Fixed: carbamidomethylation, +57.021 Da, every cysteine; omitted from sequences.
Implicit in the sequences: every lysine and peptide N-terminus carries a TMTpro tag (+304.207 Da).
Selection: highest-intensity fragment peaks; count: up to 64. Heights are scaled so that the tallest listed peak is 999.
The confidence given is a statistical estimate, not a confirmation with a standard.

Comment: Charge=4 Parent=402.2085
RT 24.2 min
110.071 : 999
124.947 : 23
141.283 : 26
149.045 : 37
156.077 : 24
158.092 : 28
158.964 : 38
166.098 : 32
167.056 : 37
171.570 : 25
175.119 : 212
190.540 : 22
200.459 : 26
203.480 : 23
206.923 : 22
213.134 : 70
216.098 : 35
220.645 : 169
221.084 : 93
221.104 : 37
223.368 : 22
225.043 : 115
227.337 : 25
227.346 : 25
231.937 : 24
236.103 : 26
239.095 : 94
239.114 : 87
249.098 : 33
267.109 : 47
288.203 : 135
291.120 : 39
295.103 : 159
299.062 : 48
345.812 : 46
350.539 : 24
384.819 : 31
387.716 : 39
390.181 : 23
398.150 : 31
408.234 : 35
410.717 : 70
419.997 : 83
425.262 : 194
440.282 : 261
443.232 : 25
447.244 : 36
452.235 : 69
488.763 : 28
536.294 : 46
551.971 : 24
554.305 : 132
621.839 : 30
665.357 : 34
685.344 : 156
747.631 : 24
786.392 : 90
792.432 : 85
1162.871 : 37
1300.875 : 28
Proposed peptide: HTNYTMEHIR (50%); or HTNYTMEHLR (50%)
I/L variants: identical fragment masses.
Annotated peaks, assuming the first:
Imm-H 110.071
y1-NH3 158.092
y1 175.119
y3++ 213.134
int TN 216.098
int EH-CO 239.114
int EH-H2O 249.098
int EH 267.109
y2 288.203
int MEH 398.150
y3-NH3 408.234
b4++ 410.717
y3 425.262
b5-H2O++ 452.235
y4-H2O 536.294
y4 554.305
y5 685.344
y6 786.392

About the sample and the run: The sample was sourced from Rattus norvegicus. Experimental condition: material: hippocampus; time: young adult (8 weeks old at start); tmt mix: ethanol gavage and water gavage rats; fraction: 23. Proteins were cut into peptides with trypsin. Instrument used: Q Exactive HF.